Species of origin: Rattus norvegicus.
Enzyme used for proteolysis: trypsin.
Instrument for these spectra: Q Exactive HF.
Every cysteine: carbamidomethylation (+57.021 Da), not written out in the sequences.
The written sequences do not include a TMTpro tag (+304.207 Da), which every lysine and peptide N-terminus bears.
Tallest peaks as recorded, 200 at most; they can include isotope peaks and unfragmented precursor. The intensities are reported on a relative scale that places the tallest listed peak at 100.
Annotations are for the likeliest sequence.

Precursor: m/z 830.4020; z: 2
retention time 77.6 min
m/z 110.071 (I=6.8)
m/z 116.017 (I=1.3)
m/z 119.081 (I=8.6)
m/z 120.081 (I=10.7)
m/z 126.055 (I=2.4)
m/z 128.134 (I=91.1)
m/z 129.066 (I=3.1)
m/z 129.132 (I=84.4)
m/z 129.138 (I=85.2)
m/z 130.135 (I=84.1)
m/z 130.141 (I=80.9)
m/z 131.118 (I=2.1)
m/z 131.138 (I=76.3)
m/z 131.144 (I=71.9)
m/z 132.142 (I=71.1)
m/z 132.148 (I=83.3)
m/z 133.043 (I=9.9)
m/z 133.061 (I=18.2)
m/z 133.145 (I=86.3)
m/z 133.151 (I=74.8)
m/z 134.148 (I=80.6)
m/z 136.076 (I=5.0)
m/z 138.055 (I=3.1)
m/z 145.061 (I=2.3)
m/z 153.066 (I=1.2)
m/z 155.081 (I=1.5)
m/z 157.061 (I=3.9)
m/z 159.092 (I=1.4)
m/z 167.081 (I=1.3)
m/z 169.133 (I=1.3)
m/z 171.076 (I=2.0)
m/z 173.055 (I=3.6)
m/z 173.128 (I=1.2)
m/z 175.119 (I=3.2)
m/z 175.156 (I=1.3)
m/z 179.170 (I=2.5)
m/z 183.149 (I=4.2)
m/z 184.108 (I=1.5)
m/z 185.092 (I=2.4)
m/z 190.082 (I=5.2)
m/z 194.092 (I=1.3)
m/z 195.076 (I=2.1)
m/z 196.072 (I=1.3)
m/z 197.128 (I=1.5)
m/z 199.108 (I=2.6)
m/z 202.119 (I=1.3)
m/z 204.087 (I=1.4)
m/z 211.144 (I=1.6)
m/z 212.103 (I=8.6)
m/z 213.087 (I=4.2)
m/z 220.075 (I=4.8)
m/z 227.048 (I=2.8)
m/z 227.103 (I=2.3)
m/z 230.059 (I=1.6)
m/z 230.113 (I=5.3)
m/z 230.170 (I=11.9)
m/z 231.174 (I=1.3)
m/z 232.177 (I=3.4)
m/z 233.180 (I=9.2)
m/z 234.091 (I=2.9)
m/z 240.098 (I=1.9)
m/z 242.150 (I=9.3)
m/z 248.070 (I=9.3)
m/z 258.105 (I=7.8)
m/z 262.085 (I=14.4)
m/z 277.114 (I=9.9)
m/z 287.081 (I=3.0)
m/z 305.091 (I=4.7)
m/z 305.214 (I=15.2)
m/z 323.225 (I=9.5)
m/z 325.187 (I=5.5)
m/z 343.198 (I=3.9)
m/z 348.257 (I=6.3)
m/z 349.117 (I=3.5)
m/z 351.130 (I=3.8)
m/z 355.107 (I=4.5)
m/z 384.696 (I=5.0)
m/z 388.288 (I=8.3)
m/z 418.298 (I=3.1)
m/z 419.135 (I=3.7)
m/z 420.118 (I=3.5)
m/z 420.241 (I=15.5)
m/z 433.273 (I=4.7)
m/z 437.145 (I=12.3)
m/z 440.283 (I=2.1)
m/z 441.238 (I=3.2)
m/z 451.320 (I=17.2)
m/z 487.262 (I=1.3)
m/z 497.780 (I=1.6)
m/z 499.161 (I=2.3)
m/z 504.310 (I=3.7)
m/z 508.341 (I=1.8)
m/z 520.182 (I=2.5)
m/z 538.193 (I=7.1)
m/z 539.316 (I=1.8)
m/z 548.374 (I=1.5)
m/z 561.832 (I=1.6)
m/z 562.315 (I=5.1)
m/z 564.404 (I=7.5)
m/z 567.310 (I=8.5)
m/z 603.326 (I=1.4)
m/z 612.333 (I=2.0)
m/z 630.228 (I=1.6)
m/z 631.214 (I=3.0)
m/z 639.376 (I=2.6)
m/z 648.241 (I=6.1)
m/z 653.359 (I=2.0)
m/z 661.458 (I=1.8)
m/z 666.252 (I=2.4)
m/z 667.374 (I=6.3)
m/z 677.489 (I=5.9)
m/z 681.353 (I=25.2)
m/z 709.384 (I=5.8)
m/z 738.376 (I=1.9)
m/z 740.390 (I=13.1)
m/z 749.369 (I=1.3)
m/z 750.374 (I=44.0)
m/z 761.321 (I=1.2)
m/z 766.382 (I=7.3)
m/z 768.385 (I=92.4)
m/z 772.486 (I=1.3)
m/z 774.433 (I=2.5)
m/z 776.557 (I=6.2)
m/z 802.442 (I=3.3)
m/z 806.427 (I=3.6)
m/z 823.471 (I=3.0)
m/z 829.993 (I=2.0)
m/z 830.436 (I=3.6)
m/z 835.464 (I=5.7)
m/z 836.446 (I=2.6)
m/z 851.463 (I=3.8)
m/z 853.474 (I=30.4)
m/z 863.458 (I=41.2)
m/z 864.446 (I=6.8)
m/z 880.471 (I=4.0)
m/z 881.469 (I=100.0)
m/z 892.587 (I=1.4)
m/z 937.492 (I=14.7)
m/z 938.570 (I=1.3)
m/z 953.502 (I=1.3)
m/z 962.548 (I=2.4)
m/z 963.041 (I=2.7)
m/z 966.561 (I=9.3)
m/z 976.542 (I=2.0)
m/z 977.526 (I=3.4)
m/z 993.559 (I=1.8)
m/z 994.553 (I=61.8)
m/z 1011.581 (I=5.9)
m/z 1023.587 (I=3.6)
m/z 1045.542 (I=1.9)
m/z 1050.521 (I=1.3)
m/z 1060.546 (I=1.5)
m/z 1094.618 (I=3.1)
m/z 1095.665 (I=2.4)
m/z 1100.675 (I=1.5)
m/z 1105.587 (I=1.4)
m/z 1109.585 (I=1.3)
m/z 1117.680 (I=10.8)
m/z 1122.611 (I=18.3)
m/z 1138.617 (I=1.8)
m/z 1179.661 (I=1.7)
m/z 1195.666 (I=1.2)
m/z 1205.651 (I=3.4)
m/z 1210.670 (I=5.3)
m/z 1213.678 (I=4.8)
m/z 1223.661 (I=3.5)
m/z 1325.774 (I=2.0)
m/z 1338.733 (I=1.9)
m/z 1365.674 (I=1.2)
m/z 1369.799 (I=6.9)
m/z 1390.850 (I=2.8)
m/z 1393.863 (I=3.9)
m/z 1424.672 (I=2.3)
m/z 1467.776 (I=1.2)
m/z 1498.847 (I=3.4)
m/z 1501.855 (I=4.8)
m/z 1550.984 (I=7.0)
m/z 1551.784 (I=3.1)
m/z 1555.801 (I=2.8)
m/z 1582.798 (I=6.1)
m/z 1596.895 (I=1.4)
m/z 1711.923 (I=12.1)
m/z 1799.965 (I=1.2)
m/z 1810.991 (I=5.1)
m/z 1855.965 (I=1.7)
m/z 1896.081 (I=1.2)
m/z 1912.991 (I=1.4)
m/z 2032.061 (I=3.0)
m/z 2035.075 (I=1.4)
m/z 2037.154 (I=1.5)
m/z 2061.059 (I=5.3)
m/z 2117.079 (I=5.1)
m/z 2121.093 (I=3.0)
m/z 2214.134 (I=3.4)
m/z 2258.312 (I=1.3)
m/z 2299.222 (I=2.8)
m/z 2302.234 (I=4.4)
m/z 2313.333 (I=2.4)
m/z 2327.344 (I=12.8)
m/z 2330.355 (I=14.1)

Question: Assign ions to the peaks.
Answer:
  190.082 y2
  277.114 y3
  437.145 y4
  538.193 y5
  666.252 y6
  420.241 b1
  567.310 b2
  681.353 b3
  768.385 b4
  881.469 b5
  994.553 b6
  1122.611 b7
  1223.661 b8
  173.055 y2-NH3
  419.135 y4-H2O
  420.118 y4-NH3
  520.182 y5-H2O
  648.241 y6-H2O
  761.321 y7-H2O
  750.374 b4-H2O
  863.458 b5-H2O
  864.446 b5-NH3
  976.542 b6-H2O
  977.526 b6-NH3
  1105.587 b7-NH3
  1205.651 b8-H2O
  1365.674 b9-H2O
  539.316 a2
  653.359 a3
  740.390 a4
  853.474 a5
  966.561 a6
  1094.618 a7
  1195.666 a8
  145.061 SG internal
  202.119 QT-CO internal
  212.103 QT-H2O internal
  220.075 CS-CO internal
  230.059 CS-H2O internal
  230.113 QT internal
  234.091 TC-CO internal
  242.150 IQ internal
  248.070 CS internal
  262.085 TC internal
  287.081 CSG-H2O internal
  305.091 CSG internal
  325.187 IQT-H2O internal
  343.198 IQT internal
  349.117 TCS internal
  120.081 Imm-F
  133.043 Imm-C(cam)
  305.214 intact tag
  128.134 tag reporter
  129.132 tag reporter
  129.138 tag reporter
  130.135 tag reporter
  130.141 tag reporter
  131.138 tag reporter
  131.144 tag reporter
  132.142 tag reporter
  132.148 tag reporter
  133.145 tag reporter
  133.151 tag reporter
  134.148 tag reporter

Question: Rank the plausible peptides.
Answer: DFNSIIQTCSGN
Match probability: 99%
Runners-up: n/a

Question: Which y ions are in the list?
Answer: y2, y3, y4, y5 and y6.

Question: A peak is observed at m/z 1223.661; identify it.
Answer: The peak at m/z 1223.661 is b8: the first 8 residues (DFNSIIQT), charge 1+.

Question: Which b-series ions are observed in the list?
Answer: b1, b2, b3, b4, b5, b6, b7 and b8.